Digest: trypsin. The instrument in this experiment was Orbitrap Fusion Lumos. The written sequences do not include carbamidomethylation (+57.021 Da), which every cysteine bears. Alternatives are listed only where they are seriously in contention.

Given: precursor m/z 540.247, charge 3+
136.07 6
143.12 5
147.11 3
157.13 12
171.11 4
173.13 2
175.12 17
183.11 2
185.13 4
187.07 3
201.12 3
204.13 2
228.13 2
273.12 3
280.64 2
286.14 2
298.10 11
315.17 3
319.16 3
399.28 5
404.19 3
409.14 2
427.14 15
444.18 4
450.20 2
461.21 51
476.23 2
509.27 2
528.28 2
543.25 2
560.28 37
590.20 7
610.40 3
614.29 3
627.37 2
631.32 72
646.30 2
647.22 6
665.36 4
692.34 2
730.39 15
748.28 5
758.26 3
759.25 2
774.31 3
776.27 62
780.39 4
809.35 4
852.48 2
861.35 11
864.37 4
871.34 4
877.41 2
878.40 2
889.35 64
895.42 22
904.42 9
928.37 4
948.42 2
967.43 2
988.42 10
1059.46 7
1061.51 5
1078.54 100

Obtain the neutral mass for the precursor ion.
It is 1617.719 Da, since (m/z − 1.00728) × 3 gives that value.

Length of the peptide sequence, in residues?
Residue count: 14.

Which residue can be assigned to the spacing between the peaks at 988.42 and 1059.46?
The distance between the peaks is 71.04, which fits the residue mass of alanine (A), 71.04.

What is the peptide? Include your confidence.
CHEYGELVAVGNDR
Estimated confidence: 99%
Lower-ranked matches: none in contention

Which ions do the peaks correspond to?
143.12	internal-VA-28
171.11	internal-VA
175.12	y1
187.07	internal-GE
228.13	internal-AVG
273.12	y2-17
280.64	y5^2+
298.10	b2
404.19	y3
427.14	b3
444.18	y4-17
461.21	y4
543.25	y5-17
560.28	y5
590.20	b4
614.29	y6-17
631.32	y6
647.22	b5
730.39	y7
748.28	a6
758.26	b6-18
776.27	b6
861.35	a7
871.34	b7-18
889.35	b7
988.42	b8
1059.46	b9
Probably mixed in: AIDDGVNTFK [z=2] - y1 147.11, b2 185.13, y4 509.27, y6 665.36, y7 780.39, y8 895.42